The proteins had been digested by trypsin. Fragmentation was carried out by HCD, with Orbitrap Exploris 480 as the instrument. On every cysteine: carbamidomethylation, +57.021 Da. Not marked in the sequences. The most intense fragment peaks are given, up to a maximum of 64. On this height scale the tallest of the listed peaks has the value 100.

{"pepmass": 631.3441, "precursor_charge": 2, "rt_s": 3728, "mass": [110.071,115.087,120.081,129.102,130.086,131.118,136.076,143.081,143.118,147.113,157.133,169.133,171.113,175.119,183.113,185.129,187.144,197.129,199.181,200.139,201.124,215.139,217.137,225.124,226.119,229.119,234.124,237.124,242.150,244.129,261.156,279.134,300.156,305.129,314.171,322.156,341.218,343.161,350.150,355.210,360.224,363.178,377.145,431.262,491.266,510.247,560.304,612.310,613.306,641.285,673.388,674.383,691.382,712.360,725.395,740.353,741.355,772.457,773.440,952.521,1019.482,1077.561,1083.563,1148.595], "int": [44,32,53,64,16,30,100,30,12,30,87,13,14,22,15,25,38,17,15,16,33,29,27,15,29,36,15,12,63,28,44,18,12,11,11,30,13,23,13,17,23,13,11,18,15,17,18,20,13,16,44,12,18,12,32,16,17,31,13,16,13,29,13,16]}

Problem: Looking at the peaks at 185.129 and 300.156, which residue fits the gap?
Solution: Observed difference: 115.027. Matching residue: aspartate (D). Residue mass: 115.027.

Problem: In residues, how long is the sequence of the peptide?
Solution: 13 amino acid residues.

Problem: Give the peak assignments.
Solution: 147.113: y1 +K, 261.156: y3 +GG, 360.224: y4 +V, 491.266: y5 +M, 691.382: y7 +SI, 1077.561: y11, 185.129: b2 +AI, 300.156: b3 +D, 129.102: y1-H2O, 130.086: y1-NH3, 244.129: y3-NH3, 157.133: a2

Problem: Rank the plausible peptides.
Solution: AIDGTLSIMVGGK - 99%
Further peaks fit a co-eluting peptide: AATLGAYSAMNIIEQHAK/3 at m/z 630.32, with 143.081: b2, 355.210: y3, 612.310: y5, 725.395: y6, 952.521: y8, 1083.563: y9